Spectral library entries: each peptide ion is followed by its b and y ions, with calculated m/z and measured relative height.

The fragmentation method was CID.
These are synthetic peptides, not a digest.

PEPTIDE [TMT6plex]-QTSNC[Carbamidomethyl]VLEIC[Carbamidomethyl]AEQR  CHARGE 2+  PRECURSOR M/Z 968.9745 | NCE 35
mz 303.178; I 17; ann y2
mz 358.229; I 21; ann b1
mz 432.220; I 5; ann y3
mz 459.276; I 14; ann b2
mz 503.257; I 10; ann y4
mz 546.308; I 7; ann b3
mz 639.302; I 1; ann y10^2
mz 660.351; I 19; ann b4
mz 663.288; I 37; ann y5
mz 696.324; I 1; ann y11^2
mz 739.840; I 2; ann y12^2
mz 776.372; I 75; ann y6
mz 820.382; I 32; ann b5
mz 905.415; I 48; ann y7
mz 919.451; I 54; ann b6
mz 1018.499; I 44; ann y8
mz 1032.535; I 44; ann b7
mz 1117.567; I 23; ann y9
mz 1161.577; I 100; ann b8
mz 1274.661; I 55; ann b9
mz 1277.598; I 23; ann y10
mz 1391.641; I 20; ann y11
mz 1434.692; I 15; ann b10
mz 1478.673; I 37; ann y12
mz 1505.729; I 13; ann b11
mz 1579.720; I 67; ann y13
mz 1634.772; I 39; ann b12
mz 1762.830; I 17; ann b13

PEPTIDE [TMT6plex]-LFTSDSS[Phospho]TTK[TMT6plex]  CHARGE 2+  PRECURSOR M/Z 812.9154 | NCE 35
mz 343.254; I 16; ann b1
mz 376.276; I 21; ann y1
mz 416.704; I 1; ann y5^2
mz 474.218; I 1; ann y6^2
mz 477.323; I 10; ann y2
mz 490.323; I 17; ann b2
mz 578.371; I 41; ann y3
mz 591.370; I 18; ann b3
mz 641.792; I 2; ann y9^2
mz 678.402; I 8; ann b4
mz 745.369; I 5; ann y4
mz 793.429; I 100; ann b5
mz 832.401; I 20; ann y5
mz 880.461; I 8; ann b6
mz 947.428; I 3; ann y6
mz 1034.460; I 5; ann y7
mz 1135.508; I 7; ann y8
mz 1148.507; I 1; ann b8
mz 1249.555; I 3; ann b9
mz 1282.577; I 11; ann y9

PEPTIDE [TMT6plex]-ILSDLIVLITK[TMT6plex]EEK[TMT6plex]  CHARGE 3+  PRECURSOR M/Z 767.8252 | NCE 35
mz 253.163; I 3; ann y2^2
mz 343.254; I 41; ann b1
mz 376.276; I 47; ann y1
mz 456.338; I 20; ann b2
mz 496.313; I 9; ann y4^2
mz 505.318; I 21; ann y2
mz 543.370; I 5; ann b3
mz 546.837; I 22; ann y5^2
mz 603.379; I 57; ann y6^2
mz 634.361; I 47; ann y3
mz 658.397; I 66; ann b4
mz 659.921; I 41; ann y7^2
mz 709.455; I 34; ann y8^2
mz 771.481; I 20; ann b5
mz 822.539; I 61; ann y10^2
mz 834.557; I 21; ann b11^2
mz 880.053; I 6; ann y11^2
mz 884.565; I 44; ann b6
mz 899.079; I 37; ann b12^2
mz 923.569; I 34; ann y12^2
mz 963.600; I 63; ann b13^2
mz 980.111; I 100; ann y13^2
mz 983.634; I 31; ann b7
mz 991.619; I 19; ann y4
mz 1092.667; I 45; ann y5
mz 1096.718; I 16; ann b8
mz 1205.751; I 20; ann y6
mz 1209.802; I 7; ann b9
mz 1310.850; I 4; ann b10
mz 1318.835; I 7; ann y7
mz 1417.903; I 5; ann y8

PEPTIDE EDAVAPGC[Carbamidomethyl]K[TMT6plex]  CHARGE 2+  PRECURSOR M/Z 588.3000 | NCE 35
mz 316.114; I 7; ann b3
mz 345.694; I 13; ann y4^2
mz 376.276; I 4; ann y1
mz 381.212; I 16; ann y5^2
mz 415.182; I 8; ann b4
mz 430.747; I 2; ann y6^2
mz 466.265; I 2; ann y7^2
mz 486.219; I 32; ann b5
mz 523.779; I 1; ann y8^2
mz 536.306; I 2; ann y2
mz 593.328; I 1; ann y3
mz 690.381; I 100; ann y4
mz 761.418; I 33; ann y5
mz 800.324; I 2; ann b8
mz 860.486; I 1; ann y6